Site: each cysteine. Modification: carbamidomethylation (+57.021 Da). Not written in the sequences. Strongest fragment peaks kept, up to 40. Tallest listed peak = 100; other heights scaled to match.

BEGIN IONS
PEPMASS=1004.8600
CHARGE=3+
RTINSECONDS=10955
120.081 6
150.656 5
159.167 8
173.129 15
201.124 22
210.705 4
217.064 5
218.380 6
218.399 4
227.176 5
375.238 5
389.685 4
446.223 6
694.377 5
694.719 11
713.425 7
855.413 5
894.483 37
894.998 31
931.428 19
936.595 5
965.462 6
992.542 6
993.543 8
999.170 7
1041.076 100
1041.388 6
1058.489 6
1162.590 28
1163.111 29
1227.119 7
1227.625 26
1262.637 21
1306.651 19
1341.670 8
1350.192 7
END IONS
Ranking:
1. SLLSSAEN[Deamidated]EPPVPLVSNWRPPQPINNR: good
Chemical formula: C133H210N38O42 | Mass error: +3.9 ppm | Protein: Carbonic anhydrase 3 (CA3, P07451) | Protein positions: 227-253 | Organism: Homo sapiens
Identified fragments: 894.483: y15++, 992.542: y17++, 1041.076: y18++, 1163.111: y20++, 1227.625: y21++, 1306.651: y23++, 1350.192: y24++, 201.124: b2, 1341.670: y24-NH3++, 173.129: a2, 999.170: p-NH3+++, 227.176: internal LL

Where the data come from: Organism(s): Homo sapiens. The peptides come from proteins digested with trypsin. Acquired with HCD fragmentation.